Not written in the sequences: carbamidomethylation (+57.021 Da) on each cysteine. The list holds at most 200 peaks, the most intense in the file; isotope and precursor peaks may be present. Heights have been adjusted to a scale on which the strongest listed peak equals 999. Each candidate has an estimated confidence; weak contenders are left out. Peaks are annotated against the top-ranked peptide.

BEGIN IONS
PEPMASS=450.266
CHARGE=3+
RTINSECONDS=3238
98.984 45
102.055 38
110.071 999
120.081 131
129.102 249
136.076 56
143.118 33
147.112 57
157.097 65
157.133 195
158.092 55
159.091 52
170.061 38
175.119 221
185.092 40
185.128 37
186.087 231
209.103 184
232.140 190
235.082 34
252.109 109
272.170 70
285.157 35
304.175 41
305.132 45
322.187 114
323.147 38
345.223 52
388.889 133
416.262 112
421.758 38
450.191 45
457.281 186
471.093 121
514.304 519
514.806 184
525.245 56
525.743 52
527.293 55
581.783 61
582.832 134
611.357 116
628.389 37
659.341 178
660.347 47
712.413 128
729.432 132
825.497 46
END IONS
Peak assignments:
y1 +R	175.12
y2 +P	272.17
y5 +SLR	628.39
y6 +T	729.43
y7++ +I	421.76
y8++ +A	457.28
y9++ +N	514.30
y10++ +H	582.83
y10+++	388.89
b2 +LA	185.13
b3 +H	322.19
y1-NH3	158.09
y5-NH3	611.36
y6-NH3	712.41
y7-NH3	825.50
b3-H2O	304.18
a2	157.13
int(NA)	186.09
int(AH)	209.10
int(HN)	252.11
int(AHN)	323.15
immonium H	110.07
y9++ iso1	514.81
Top candidate: LAHNAITSLRPR
Match confidence: 99%
Molecular formula: C58H101N21O16; Matched intensity: 68%; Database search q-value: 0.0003; Neutral mass: 1347.776 Da; Residues the ladder does not order: L1-A2, S8-R10

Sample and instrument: enzyme=trypsin. Data acquired on Q Exactive Plus.